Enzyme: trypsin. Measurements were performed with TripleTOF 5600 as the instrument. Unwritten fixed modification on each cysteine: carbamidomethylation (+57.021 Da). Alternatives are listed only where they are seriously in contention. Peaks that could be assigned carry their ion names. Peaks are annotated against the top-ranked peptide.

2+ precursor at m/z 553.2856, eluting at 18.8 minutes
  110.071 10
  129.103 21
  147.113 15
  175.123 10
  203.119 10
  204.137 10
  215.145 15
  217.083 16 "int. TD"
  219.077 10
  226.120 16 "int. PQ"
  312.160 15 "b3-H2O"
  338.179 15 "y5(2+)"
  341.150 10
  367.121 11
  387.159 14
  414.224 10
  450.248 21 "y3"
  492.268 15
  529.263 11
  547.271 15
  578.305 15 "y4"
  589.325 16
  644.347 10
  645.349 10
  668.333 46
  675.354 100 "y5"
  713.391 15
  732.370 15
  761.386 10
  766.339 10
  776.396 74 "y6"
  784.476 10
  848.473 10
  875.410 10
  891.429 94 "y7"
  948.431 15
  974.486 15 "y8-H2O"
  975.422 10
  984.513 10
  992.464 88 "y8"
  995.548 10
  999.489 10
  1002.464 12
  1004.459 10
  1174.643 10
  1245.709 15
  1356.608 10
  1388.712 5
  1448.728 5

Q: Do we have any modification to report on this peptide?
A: No modification to report.

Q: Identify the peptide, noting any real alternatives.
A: ITDTPQFQR (confidence 99%)

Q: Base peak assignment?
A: Ion: y5. m/z: 675.354. Corresponds to the last 5 residues (PQFQR), charge 1+.